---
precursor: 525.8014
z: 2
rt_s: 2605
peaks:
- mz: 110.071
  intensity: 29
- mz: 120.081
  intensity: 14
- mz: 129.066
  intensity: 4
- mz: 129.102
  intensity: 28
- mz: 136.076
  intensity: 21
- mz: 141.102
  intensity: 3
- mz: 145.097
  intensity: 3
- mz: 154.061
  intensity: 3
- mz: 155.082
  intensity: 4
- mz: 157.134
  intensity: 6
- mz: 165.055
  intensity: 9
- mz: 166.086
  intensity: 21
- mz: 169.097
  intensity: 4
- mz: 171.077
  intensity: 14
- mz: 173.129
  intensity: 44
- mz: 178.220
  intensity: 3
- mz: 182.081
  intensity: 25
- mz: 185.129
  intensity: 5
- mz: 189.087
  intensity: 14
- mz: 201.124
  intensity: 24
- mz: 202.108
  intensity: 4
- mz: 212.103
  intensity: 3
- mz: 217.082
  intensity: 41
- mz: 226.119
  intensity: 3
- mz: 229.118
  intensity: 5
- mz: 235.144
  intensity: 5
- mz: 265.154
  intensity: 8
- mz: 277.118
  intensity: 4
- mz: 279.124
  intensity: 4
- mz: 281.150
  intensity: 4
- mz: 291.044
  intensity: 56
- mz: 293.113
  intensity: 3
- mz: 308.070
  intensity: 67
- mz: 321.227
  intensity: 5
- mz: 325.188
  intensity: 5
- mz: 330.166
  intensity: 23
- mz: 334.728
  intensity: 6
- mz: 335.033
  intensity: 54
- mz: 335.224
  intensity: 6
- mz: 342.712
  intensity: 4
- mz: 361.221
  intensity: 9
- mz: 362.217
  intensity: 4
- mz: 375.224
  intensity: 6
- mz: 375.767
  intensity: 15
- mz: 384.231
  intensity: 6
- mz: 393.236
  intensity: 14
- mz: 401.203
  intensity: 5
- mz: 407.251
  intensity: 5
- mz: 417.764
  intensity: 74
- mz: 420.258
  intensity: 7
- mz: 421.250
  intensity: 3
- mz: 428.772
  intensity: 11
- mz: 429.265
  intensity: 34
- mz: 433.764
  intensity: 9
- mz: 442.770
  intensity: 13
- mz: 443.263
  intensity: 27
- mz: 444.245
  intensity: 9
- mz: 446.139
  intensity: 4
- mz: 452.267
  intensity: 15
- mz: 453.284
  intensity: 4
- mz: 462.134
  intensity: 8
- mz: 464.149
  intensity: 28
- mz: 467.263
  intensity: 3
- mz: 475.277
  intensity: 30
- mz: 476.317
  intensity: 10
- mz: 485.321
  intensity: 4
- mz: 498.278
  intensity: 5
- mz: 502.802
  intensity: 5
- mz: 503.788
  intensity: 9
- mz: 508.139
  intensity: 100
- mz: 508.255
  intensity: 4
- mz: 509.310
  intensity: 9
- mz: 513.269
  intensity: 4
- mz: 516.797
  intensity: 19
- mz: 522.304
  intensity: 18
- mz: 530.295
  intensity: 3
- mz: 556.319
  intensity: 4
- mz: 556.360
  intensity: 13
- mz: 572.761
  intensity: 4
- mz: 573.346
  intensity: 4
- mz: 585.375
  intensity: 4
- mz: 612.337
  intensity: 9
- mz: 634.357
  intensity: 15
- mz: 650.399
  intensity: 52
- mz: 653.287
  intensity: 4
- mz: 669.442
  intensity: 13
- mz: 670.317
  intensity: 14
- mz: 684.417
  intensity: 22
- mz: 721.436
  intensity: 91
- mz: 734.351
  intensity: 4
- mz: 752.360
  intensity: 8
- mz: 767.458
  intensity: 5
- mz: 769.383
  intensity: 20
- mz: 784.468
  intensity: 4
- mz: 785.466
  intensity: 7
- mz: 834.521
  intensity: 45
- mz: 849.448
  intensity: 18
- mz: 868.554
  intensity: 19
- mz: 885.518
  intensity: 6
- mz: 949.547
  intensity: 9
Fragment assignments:
| m/z | ion |
|---|---|
| 120.081 | F immonium |
| 166.086 | y1 |
| 189.087 | a2 |
| 217.082 | b2 |
| 265.154 | y2 |
| 330.166 | b3 |
| 361.221 | y6++ |
| 401.203 | b4 |
| 417.764 | y7++ |
| 443.263 | b8++ |
| 475.277 | y8++ |
| 485.321 | int. KRTV |
| 516.797 | prec-H2O++ |
| 522.304 | y4 |
| 650.399 | y5 |
| 721.436 | y6 |
| 834.521 | y7 |
| 885.518 | b8 |
| 949.547 | y8 |
Candidates, best first: {"TDLAKRTVF": 0.99}
Mods: none
Formula: C47H79N13O14
Calculated mass: 1049.5869 Da
Error: +1.2 ppm
Intensity explained: 34%
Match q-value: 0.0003
Protein's organism: Homo sapiens

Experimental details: The analysed material came from Homo sapiens. Sample details: extract: HLA-I bound peptides (immunoprecipitation). Enzyme: none (no digestion step). Fragmentation by HCD; spectra measured on Orbitrap Fusion Lumos.